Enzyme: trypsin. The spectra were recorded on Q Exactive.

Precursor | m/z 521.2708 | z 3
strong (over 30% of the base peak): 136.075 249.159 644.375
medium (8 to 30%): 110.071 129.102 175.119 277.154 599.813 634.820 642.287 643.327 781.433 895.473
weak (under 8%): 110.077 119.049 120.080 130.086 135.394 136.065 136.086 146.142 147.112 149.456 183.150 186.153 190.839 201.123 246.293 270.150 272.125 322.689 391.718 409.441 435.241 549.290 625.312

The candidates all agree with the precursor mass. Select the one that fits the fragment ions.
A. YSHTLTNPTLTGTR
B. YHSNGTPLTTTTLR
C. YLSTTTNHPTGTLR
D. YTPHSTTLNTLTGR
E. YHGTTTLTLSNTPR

YLSTTTNHPTGTLR, candidate C. b and y ions that find a matching peak: 1 for A, 1 for B, 9 for C, 1 for D and 1 for E.

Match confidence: 0.99
Ions assigned: 136.075 imm(Y), 249.159 a2, 644.375 y6, 643.327 y12 2+, 110.071 imm(H), 634.820 y12-NH3 2+, 175.119 y1, 895.473 y8, 781.433 y7, 599.813 y11 2+, 277.154 b2, 549.290 y10 2+, 322.689 y6 2+, 201.123 int LS